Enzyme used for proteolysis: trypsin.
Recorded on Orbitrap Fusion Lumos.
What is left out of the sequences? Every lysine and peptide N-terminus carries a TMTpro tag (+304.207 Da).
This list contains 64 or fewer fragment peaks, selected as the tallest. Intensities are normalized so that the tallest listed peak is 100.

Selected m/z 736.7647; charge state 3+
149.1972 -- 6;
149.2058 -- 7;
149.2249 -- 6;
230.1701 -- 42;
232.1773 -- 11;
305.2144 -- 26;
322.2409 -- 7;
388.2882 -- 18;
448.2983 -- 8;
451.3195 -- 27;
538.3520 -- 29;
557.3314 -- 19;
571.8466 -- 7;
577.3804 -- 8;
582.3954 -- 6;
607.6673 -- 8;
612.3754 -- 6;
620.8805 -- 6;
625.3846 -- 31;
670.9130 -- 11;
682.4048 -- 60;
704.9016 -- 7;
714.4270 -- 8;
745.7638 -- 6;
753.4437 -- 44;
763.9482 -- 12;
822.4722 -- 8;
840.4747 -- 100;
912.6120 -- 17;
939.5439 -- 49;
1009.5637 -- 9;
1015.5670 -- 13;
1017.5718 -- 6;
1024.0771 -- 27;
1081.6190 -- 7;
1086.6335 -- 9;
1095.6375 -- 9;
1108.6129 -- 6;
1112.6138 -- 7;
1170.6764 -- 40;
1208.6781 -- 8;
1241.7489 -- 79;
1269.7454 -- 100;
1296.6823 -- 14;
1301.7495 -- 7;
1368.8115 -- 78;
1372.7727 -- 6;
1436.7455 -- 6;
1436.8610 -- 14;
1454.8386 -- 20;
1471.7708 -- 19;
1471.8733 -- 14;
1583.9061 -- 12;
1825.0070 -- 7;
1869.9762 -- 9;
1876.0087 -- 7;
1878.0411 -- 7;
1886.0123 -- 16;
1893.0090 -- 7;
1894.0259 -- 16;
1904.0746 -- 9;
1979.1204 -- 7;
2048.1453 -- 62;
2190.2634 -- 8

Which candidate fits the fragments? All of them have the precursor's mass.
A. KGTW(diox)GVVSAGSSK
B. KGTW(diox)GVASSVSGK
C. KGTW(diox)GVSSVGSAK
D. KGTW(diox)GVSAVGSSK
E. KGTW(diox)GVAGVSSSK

(A)
The b and y ion matches total 16 for A, 8 for B, 8 for C, 13 for D and 11 for E.

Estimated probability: 90%
Marked peaks: y6 (840.4747); b6 (1269.7454); a6 (1241.7489); b7 (1368.8115); y4 (682.4048); y7 (939.5439); y5 (753.4437); b5 (1170.6764); y3 (625.3846); y2 (538.3520); y1 (451.3195); whole tag (305.2144); y12 (1471.7708); b4++ (557.3314); y10-NH3 (1296.6823); b10 (1583.9061); b9++ (763.9482); y9 (1095.6375); b3++ (448.2983); y6-H2O (822.4722)